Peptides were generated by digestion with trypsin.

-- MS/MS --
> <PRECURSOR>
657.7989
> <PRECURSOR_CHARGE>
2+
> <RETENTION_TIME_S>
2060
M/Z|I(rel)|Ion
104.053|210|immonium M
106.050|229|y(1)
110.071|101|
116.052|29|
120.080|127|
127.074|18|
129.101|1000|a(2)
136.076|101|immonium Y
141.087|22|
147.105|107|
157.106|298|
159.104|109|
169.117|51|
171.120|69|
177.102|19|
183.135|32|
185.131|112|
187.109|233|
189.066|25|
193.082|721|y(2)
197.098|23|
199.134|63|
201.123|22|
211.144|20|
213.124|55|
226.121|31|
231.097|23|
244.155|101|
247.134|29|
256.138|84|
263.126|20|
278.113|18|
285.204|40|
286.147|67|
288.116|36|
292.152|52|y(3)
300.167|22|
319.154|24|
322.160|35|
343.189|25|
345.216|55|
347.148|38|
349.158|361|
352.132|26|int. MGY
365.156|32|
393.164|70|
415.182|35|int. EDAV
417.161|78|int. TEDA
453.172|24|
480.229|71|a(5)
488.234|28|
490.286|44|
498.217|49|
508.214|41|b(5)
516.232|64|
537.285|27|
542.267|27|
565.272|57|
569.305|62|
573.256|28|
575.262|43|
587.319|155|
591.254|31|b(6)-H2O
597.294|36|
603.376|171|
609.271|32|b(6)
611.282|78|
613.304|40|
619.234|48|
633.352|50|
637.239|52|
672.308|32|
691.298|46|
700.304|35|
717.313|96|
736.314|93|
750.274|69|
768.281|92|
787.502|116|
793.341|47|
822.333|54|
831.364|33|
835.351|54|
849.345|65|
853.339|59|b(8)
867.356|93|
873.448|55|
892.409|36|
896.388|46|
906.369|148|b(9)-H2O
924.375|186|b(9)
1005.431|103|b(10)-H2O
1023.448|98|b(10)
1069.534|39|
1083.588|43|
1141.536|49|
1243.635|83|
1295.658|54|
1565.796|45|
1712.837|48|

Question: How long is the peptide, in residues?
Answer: Its length is 13 residues.

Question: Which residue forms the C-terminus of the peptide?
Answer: Serine, written S.

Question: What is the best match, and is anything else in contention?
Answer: GVMGYTEDAVVSS
Certainty: very high
Runners-up: none in contention

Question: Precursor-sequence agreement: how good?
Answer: Computed m/z 657.7977, giving +1.8 ppm error.

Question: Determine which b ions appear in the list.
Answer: b5, b6, b8, b9 and b10.

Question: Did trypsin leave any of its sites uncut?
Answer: Zero.